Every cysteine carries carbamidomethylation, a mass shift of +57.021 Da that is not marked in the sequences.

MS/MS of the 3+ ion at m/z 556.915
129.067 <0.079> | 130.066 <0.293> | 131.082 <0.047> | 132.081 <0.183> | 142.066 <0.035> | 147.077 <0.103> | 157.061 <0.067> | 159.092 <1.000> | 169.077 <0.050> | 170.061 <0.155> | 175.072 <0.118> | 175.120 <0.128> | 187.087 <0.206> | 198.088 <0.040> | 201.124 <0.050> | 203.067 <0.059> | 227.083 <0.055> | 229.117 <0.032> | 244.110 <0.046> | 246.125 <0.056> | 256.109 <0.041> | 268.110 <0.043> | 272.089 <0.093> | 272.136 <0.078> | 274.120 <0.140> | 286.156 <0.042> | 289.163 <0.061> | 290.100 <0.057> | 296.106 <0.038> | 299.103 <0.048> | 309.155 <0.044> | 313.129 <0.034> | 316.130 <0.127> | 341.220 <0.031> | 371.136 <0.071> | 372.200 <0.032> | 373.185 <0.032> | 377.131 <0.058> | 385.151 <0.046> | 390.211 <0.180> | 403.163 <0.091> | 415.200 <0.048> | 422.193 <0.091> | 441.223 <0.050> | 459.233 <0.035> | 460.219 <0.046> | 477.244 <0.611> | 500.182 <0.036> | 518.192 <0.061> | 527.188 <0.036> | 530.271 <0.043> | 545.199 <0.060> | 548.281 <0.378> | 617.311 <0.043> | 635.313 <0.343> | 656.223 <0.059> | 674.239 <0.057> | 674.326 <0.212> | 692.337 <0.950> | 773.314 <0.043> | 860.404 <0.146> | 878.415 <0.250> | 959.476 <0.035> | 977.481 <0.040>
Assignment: SSDSWEVWGSASTNR (prob. 99%)
PTMs: none; Calculated monoisotopic mass: 1667.7176 Da; Protein: ADP-ribosylation factor GTPase-activating protein 1 (ARFGAP1, Q8N6T3); Residues: 360-374; Stretches of unproven order: W5-E6
Identified fragments:
* 159.092 = W immonium
* 692.337 = y7
* 477.244 = y4
* 548.281 = y5
* 635.313 = y6
* 878.415 = y8
* 674.326 = y7-H2O
* 390.211 = y3
* 860.404 = y8-H2O
* 274.120 = int SW
* 175.120 = y1
* 316.130 = int WE
* 175.072 = b2
* 147.077 = a2
* 272.089 = b3-H2O
* 403.163 = int SWE
* 272.136 = y2-NH3
* 157.061 = b2-H2O
* 289.163 = y2
* 518.192 = int DSWE
* 545.199 = b5-H2O
* 203.067 = int SD
* 377.131 = b4
* 674.239 = b6-H2O
* 290.100 = b3
* 246.125 = int SW-CO
* 201.124 = int EV-CO
* 415.200 = int WEV
* 460.219 = y4-NH3
* 244.110 = int WG
* 385.151 = int SWE-H2O
* 309.155 = y6-H2O 2+
* 530.271 = y5-H2O
* 773.314 = b7-H2O
* 286.156 = int VW
* 256.109 = int SW-H2O
* 977.481 = y9
* 459.233 = y4-H2O
* 959.476 = y9-H2O
* 229.117 = int EV
* 372.200 = y3-H2O
* 373.185 = y3-NH3

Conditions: Taxon: Homo sapiens. Digestion enzyme: trypsin. Fragmentation by HCD.